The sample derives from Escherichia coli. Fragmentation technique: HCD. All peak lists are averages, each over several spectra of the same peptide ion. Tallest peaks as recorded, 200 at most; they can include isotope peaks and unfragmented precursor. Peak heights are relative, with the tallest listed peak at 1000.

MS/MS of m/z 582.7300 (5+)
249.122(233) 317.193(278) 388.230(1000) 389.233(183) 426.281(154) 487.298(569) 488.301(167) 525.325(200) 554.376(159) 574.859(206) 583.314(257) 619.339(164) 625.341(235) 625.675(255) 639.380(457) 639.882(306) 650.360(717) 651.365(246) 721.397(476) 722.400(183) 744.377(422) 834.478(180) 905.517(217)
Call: RGVLKPGVELVEPTSGNTGIALAYVAAAR - probable, 90%
Mods: none
Formula: C129H217N37O39
Theoretical neutral mass: 2908.6134 Da
Cleavages seen: 12 of 28
From protein: Cysteine synthase A (cysK, P0ABK5)
Organism: Escherichia coli
Explained peaks: 317.19 -> y3 | 388.23 -> y4 | 389.23 -> y4 isotope | 426.28 -> b4 | 487.30 -> y5 | 488.30 -> y5 isotope | 525.33 -> b10^2 | 554.38 -> b5 | 574.86 -> b11^2 | 639.38 -> b12^2 | 639.88 -> b12^2 isotope | 650.36 -> y6 | 651.37 -> y6 isotope | 721.40 -> y7 | 722.40 -> y7 isotope | 834.48 -> y8 | 905.52 -> y9